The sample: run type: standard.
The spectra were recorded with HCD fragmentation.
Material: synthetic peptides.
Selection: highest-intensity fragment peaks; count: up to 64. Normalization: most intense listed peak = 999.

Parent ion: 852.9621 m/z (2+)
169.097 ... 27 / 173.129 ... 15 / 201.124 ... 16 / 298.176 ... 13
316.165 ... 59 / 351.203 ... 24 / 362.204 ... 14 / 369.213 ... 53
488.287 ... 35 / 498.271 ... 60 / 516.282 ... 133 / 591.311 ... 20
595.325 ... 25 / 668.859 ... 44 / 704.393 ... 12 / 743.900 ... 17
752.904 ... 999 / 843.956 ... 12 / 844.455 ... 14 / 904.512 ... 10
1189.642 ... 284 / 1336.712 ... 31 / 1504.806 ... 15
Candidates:
1) SLPAFPTSSLLTQSQK, secure
PTMs: none
Monoisotopic mass: 1703.9094 Da
Bonds covered: 8 of 15
Residues whose order the peaks leave open: S1-L2, P6-S8, S9-L10, T12-Q13, S14-K16
Explained peaks: internal-PA 169.097, a2 173.129, b2 201.124, b3 298.176, internal-PAF 316.165, b4-H2O 351.203, y3 362.204, b4 369.213, a5 488.287, b5-H2O 498.271, b5 516.282, y5 591.311, y11 2+ 595.325, y12 2+ 668.859, y6 704.393, y14-H2O 2+ 743.900, y14 2+ 752.904, precursor-H2O 2+ 843.956, precursor-NH3 2+ 844.455, y8 904.512, y11 1189.642, y12 1336.712, y14 1504.806